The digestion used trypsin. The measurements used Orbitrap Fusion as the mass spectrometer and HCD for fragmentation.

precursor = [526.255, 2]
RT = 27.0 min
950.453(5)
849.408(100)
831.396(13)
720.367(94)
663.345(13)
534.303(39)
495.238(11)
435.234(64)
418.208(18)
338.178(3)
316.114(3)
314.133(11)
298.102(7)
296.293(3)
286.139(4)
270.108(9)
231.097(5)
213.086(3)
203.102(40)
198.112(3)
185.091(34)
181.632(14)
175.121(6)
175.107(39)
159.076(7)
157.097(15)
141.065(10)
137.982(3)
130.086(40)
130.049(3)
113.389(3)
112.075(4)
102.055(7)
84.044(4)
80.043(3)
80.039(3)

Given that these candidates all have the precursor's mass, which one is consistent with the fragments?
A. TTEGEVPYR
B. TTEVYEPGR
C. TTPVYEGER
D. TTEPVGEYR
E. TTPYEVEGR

Option A: TTEGEVPYR. How many b and y ions match? 9 for A, 5 for B, 4 for C, 6 for D and 4 for E.

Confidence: 99%
Peak labels: {"84.044": "immonium E-18", "102.055": "immonium E", "175.107": "a2", "175.121": "y1", "185.091": "b2-18", "203.102": "b2", "213.086": "TE-18 internal", "231.097": "TE internal", "286.139": "GEV internal", "298.102": "EGE-18 internal", "314.133": "b3-18", "316.114": "EGE internal", "338.178": "y2", "418.208": "y3-17", "435.234": "y3", "534.303": "y4", "663.345": "y5", "720.367": "y6", "831.396": "y7-18", "849.408": "y7", "950.453": "y8"}